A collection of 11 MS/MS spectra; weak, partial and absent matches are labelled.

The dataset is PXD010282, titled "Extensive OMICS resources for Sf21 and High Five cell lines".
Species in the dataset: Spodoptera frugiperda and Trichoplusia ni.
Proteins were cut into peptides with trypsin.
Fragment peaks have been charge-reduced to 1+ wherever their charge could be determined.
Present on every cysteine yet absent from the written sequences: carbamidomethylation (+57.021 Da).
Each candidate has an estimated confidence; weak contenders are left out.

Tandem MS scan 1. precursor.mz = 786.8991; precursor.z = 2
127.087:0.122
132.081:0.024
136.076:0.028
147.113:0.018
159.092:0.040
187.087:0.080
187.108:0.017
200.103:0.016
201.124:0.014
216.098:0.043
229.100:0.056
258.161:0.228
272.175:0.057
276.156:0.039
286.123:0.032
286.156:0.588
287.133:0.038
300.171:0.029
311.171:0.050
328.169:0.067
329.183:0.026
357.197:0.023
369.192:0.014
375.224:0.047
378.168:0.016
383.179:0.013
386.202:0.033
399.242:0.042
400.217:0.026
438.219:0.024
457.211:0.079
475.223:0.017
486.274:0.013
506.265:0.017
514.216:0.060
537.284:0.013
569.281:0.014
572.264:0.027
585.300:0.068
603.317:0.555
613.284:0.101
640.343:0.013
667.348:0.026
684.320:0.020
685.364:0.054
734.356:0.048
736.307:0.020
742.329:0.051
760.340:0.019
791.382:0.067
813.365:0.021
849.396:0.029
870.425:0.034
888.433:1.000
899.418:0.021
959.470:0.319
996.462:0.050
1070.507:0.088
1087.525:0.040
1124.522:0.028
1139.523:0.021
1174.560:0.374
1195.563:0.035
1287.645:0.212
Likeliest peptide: VWISQAPGMPMVEK
Confidence in the match: high
Modified residues: none | Monoisotopic mass: 1571.7840 Da | Intensity explained: 85% | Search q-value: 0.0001 | Precursor neutral mass: 1571.784 Da
Ion assignments: 147.113: y1, 159.092: immonium W, 200.103: internal QA, 201.124: internal IS, 216.098: internal SQ, 229.100: internal MP, 258.161: a2, 272.175: internal WI-CO, 276.156: y2, 286.123: internal PGM, 286.156: b2, 287.133: internal SQA, 300.171: internal WI, 311.171: internal ISQ-H2O, 328.169: internal PMV, 329.183: internal ISQ, 375.224: y3, 399.242: b3, 400.217: internal ISQA, 457.211: internal PMVE, 486.274: b4, 506.265: y4, 514.216: internal PGMPM, 585.300: y5-H2O, 603.317: y5, 613.284: internal PGMPMV, 685.364: b6, 734.356: y6, 791.382: y7, 870.425: y8-H2O, 888.433: y8, 959.470: y9, 1070.507: y10-NH3, 1087.525: y10, 1174.560: y11, 1287.645: y12

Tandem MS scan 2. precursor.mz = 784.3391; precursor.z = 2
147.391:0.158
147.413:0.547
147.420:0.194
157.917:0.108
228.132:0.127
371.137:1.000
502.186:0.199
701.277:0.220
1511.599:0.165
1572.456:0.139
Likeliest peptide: [Gln->pyro-Glu]-QMQMQAASGASTTTTA
Confidence in the match: low
Precursor neutral mass: 1566.664 Da
Ion assignments: 371.137: b3, 502.186: b4, 701.277: b6

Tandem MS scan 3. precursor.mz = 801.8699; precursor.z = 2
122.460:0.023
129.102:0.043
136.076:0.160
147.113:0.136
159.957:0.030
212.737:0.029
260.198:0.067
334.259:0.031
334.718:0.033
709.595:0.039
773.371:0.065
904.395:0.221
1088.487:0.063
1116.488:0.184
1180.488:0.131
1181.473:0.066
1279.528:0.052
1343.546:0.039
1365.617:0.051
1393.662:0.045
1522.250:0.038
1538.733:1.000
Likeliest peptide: GMLREDAMM[Oxidation]EYLK
Confidence in the match: medium
Alternatives: GMLREDAM[Oxidation]MEYLK (very low)
Localization is not certain.
Precursor neutral mass: 1601.725 Da
Ion assignments, assuming the first: 129.102: y1-H2O, 136.076: immonium Y, 147.113: y1, 260.198: y2, 773.371: b7, 904.395: b8, 1116.488: b10-CH4SO, 1180.488: b10, 1343.546: b11

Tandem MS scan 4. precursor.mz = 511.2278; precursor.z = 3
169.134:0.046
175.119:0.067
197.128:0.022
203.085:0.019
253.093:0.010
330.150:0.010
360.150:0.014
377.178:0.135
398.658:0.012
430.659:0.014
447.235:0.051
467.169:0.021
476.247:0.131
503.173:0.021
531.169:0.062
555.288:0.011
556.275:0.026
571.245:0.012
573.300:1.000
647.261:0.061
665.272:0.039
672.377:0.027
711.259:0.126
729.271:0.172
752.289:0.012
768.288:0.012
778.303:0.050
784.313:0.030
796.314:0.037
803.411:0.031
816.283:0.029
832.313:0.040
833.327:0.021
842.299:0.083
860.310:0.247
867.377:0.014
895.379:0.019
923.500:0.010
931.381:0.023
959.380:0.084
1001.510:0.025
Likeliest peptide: MM[Oxidation]DHPTMVPVSDR
Confidence in the match: low
Alternatives: M[Oxidation]MDHPTMVPVSDR (low)
Localization is not certain.
Precursor neutral mass: 1530.662 Da
Ion assignments, assuming the first: 169.134: internal VP-CO, 175.119: y1, 197.128: internal VP, 253.093: internal DH, 330.150: internal PTM, 360.150: y3-NH3, 377.178: y3, 430.659: b7²⁺, 467.169: b4-CH4SO, 476.247: y4, 503.173: a4, 531.169: b4, 555.288: y5-H2O, 556.275: y5-NH3, 573.300: y5, 665.272: b6-CH4SO, 711.259: b6-H2O, 729.271: b6, 796.314: b7-CH4SO, 803.411: y7, 832.313: a7, 842.299: b7-H2O, 860.310: b7, 895.379: b8-CH4SO, 931.381: a8, 959.380: b8, 1001.510: y9

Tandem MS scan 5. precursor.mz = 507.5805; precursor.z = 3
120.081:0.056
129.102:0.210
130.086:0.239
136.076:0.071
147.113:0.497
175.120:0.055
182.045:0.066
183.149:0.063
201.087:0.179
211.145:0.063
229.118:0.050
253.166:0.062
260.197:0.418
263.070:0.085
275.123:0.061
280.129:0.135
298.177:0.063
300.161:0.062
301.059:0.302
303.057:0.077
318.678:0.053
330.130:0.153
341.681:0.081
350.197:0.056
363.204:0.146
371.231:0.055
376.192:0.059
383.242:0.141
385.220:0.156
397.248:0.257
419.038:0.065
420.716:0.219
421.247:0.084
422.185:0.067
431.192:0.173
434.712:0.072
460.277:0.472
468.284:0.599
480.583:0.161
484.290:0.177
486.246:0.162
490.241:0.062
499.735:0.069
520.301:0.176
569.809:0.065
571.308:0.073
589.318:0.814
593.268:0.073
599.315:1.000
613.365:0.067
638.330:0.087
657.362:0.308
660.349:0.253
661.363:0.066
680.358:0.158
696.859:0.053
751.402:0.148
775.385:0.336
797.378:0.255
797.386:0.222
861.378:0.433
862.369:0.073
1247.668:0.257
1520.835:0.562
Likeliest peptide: IRDVDM[Oxidation]DAEAEIK
Confidence in the match: high
Modified residues: oxidation on M6 | Monoisotopic mass: 1519.7188 Da | Intensity explained: 51% | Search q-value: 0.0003 | Precursor neutral mass: 1519.720 Da
Ion assignments: 129.102: y1-H2O, 130.086: y1-NH3, 147.113: y1, 201.087: internal AE, 253.166: b2-NH3, 260.197: y2, 263.070: internal DM[Oxidation], 300.161: b5²⁺, 330.130: internal DVD, 371.231: y3-H2O, 385.220: b3, 422.185: b7-H2O²⁺, 431.192: b7²⁺, 460.277: y4, 484.290: b4, 486.246: prec-CH4SO³⁺, 571.308: y5-H2O, 589.318: y5, 599.315: b5, 775.385: y7, 797.378: b7-CH4SO, 861.378: b7

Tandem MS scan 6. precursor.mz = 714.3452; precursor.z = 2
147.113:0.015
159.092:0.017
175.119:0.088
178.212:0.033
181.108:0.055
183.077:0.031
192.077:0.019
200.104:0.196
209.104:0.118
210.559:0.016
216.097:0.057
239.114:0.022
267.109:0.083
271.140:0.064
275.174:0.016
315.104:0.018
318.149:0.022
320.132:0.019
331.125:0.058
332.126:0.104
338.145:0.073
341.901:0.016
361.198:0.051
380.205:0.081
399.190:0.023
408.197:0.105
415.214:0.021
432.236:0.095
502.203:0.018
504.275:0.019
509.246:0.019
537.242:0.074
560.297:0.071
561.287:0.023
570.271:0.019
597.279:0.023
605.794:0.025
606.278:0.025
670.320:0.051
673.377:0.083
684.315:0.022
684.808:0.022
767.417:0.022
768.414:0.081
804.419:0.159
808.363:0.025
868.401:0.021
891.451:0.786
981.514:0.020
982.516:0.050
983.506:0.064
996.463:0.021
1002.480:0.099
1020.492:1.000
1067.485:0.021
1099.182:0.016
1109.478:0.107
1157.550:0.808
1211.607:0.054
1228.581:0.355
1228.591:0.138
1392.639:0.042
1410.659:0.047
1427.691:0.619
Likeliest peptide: AQAHESMLQAWR
Confidence in the match: high
Modified residues: none | Monoisotopic mass: 1426.6776 Da | Intensity explained: 78% | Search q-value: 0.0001 | Precursor neutral mass: 1426.676 Da
Ion assignments: 159.092: immonium W, 175.119: y1, 181.108: internal AH-CO, 183.077: b2-NH3, 200.104: b2, 209.104: internal AH, 239.114: internal HE-CO, 267.109: internal HE, 271.140: b3, 338.145: internal AHE, 361.198: y2, 380.205: a4, 408.197: b4, 415.214: y3-NH3, 432.236: y3, 509.246: a5, 537.242: b5, 560.297: y4, 570.271: y9-H2O²⁺, 605.794: y10-H2O²⁺, 606.278: y10-NH3²⁺, 670.320: y11-NH3²⁺, 673.377: y5, 804.419: y6, 868.401: b8, 891.451: y7, 996.463: b9, 1002.480: y8-H2O, 1020.492: y8, 1067.485: b10, 1157.550: y9, 1228.591: y10, 1427.691: prec

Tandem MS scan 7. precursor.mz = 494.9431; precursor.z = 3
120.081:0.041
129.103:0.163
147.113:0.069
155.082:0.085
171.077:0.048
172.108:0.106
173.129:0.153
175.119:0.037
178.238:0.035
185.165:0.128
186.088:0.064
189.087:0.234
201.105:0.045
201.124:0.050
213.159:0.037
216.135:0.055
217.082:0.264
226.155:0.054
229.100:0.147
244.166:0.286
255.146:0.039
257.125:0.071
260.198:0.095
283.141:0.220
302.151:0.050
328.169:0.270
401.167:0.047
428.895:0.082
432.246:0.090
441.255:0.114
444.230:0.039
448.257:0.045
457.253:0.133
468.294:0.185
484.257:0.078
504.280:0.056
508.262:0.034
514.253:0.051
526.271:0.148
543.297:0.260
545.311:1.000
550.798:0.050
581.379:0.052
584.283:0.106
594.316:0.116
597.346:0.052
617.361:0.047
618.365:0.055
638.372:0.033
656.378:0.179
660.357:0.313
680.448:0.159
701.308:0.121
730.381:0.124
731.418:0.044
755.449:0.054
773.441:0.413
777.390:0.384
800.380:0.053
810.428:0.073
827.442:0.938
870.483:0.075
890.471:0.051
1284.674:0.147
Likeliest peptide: SKPMVLPGQPGFPK
Confidence in the match: high
Modified residues: none | Monoisotopic mass: 1481.8065 Da | Intensity explained: 52% | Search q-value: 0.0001 | Precursor neutral mass: 1481.807 Da
Ion assignments: 120.081: immonium F, 129.103: y1-H2O, 147.113: y1, 155.082: internal PG, 185.165: internal VL-CO, 186.088: internal GQ, 201.105: internal PM-CO, 213.159: internal VL, 216.135: b2, 226.155: y2-H2O, 229.100: internal PM, 244.166: y2, 283.141: internal PGQ, 302.151: internal PGF, 328.169: internal PMV, 441.255: internal PMVL, 444.230: b4, 448.257: y4, 526.271: b5-NH3, 543.297: b5, 545.311: y5, 584.283: internal PGQPGF, 638.372: b6-H2O, 656.378: b6, 827.442: y8

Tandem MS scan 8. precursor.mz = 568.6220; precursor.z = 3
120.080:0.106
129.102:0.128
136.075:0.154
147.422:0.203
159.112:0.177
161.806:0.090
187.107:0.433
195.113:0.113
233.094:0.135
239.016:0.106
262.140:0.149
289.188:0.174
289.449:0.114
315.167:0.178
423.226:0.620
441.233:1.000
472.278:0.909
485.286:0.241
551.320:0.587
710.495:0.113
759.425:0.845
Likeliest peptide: SVQMEEQIDELIAAK
Confidence in the match: fairly high
Modified residues: none | Monoisotopic mass: 1702.8448 Da | Intensity explained: 29% | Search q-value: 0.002 | Precursor neutral mass: 1702.844 Da
Ion assignments: 129.102: y1-H2O, 159.112: a2, 187.107: b2, 289.188: y3, 315.167: b3, 759.425: y7

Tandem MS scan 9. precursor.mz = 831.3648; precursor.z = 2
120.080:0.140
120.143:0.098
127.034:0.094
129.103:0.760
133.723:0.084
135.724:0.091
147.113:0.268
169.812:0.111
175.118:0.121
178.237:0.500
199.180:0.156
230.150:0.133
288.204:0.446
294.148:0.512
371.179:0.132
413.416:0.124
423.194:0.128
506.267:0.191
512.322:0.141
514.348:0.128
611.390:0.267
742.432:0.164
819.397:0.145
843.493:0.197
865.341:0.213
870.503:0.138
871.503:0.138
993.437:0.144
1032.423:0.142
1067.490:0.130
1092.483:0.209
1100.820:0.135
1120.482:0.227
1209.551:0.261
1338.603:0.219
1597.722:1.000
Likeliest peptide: KMESEMEQVFEM[Oxidation]K
Confidence in the match: fairly high
Modified residues: oxidation on M12 | Monoisotopic mass: 1660.7147 Da | Intensity explained: 34% | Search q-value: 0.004 | Precursor neutral mass: 1660.715 Da
Ion assignments: 120.080: immonium F, 129.103: y1-H2O, 147.113: y1, 230.150: y2-CH4SO, 294.148: y2, 371.179: b3-H2O, 423.194: y3, 865.341: b7, 1092.483: b9, 1209.551: y10-CH4SO

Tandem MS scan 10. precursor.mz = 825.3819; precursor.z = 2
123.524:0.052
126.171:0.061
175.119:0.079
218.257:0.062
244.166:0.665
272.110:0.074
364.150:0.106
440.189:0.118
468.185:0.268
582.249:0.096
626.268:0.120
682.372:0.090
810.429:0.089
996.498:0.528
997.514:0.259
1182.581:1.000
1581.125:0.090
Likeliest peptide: SDQHWWQGEIAHR
Confidence in the match: fairly high
Modified residues: none | Monoisotopic mass: 1648.7495 Da | Intensity explained: 58% | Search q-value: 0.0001 | Precursor neutral mass: 1648.749 Da
Ion assignments: 175.119: y1, 440.189: a4, 468.185: b4, 682.372: y6, 810.429: y7, 996.498: y8, 1182.581: y9

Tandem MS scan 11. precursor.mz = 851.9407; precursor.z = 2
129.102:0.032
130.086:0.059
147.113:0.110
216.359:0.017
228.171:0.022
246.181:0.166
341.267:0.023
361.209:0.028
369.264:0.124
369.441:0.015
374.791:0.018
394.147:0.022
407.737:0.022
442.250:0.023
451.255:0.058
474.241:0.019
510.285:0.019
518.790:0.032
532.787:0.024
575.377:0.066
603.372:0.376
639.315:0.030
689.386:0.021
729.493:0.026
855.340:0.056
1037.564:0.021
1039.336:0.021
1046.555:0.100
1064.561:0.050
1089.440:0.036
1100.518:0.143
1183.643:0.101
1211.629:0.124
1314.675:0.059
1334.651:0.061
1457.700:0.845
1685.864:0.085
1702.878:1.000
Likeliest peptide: RLVPHPNSYFMDVK
Confidence in the match: high
Modified residues: none | Monoisotopic mass: 1701.8661 Da | Intensity explained: 88% | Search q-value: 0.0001 | Precursor neutral mass: 1701.867 Da
Ion assignments: 129.102: y1-H2O, 130.086: y1-NH3, 147.113: y1, 228.171: y2-H2O, 246.181: y2, 341.267: a3, 361.209: y3, 369.264: b3, 394.147: internal FMD, 407.737: b7²⁺, 442.250: b8-H2O²⁺, 451.255: b8²⁺, 474.241: y4-H2O, 532.787: b9²⁺, 575.377: a5, 603.372: b5, 639.315: y5, 1046.555: b9-H2O, 1064.561: b9, 1100.518: y9, 1183.643: a10, 1211.629: b10, 1457.700: b12, 1702.878: prec